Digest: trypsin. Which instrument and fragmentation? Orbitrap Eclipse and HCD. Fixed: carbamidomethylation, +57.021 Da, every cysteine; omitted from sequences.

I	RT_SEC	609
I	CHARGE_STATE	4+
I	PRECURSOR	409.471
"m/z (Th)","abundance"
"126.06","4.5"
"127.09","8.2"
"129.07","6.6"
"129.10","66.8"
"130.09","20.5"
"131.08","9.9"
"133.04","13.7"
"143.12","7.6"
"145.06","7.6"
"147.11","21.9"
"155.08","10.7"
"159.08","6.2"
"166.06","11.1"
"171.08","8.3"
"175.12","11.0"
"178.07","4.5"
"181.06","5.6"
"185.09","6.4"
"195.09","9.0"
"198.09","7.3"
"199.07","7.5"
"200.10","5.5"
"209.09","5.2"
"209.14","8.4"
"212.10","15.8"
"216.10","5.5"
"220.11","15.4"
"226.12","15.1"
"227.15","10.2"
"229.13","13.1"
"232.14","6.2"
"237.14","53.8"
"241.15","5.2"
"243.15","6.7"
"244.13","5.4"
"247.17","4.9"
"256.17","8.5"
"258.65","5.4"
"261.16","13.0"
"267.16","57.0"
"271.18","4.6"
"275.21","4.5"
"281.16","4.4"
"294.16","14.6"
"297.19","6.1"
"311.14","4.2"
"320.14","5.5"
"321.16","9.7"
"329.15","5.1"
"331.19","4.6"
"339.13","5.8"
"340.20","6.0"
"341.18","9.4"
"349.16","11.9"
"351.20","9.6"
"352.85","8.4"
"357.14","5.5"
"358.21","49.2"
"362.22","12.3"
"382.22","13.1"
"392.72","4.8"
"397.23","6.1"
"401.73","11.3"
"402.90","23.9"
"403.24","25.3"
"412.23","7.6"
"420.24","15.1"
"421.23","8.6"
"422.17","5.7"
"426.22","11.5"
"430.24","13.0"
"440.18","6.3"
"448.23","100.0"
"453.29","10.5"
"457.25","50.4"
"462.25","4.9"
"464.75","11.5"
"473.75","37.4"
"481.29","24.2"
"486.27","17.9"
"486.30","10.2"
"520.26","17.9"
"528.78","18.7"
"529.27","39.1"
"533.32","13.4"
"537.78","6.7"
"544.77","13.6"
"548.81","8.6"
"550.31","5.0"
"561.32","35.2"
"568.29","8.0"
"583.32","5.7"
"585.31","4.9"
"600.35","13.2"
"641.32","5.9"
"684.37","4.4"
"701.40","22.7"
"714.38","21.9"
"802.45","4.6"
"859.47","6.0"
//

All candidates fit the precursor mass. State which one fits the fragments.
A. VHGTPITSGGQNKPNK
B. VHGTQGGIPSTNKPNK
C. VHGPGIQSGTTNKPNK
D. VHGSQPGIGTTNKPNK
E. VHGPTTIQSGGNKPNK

Answer: C
Compare the matched b and y ions: 8 for A, 10 for B, 19 for C, 14 for D and 9 for E.

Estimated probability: 99%
Matched peaks: 127.09: int GP-28, 129.10: y1-18, 130.09: y1-17, 131.08: y2(2+), 145.06: int SG, 147.11: y1, 155.08: int GP, 159.08: int GT, 195.09: int HG, 198.09: int QS-18, 209.14: a2, 212.10: int PN, 216.10: int QS, 237.14: b2, 243.15: y2-18, 244.13: y2-17, 261.16: y2, 281.16: b6(2+), 294.16: b3, 340.20: y3-18, 341.18: y3-17, 349.16: int HGPG, 351.20: y6(2+), 358.21: y3, 392.72: y7-18(2+), 401.73: y7(2+), 420.24: a5, 421.23: y8-18(2+), 430.24: y8(2+), 448.23: b5, 464.75: y9-18(2+), 473.75: y9(2+), 486.30: y4, 528.78: y10-18(2+), 529.27: y10-17(2+), 533.32: a6, 537.78: y10(2+), 561.32: b6, 583.32: y5-17, 600.35: y5, 684.37: y6-17, 701.40: y6, 802.45: y7, 859.47: y8